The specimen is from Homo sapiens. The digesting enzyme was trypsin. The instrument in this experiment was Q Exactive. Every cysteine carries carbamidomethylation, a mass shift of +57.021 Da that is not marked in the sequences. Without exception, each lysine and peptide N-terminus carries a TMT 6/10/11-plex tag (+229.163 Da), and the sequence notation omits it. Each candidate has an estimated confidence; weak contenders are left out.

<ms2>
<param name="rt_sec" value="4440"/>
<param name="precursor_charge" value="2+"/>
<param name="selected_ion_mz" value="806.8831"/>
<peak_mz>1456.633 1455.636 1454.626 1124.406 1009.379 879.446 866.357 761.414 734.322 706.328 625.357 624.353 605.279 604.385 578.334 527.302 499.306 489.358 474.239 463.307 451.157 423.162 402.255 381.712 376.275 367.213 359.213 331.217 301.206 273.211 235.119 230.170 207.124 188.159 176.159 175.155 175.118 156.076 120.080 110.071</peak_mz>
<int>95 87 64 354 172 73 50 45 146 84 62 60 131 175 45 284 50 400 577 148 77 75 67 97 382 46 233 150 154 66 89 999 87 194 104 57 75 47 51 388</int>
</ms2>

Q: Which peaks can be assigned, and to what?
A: y1 (376.275) | y2 (489.358) | y3 (604.385) | y5 (879.446) | b1 (359.213) | b2 (474.239) | b3 (605.279) | b4 (734.322) | b6 (1009.379) | b7 (1124.406) | a1 (331.217) | a4 (706.328) | intact tag (230.170)

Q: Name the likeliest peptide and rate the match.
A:
1) EDMECDDLK: almost certain, 99%

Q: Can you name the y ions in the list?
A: y1, y2, y3 and y5.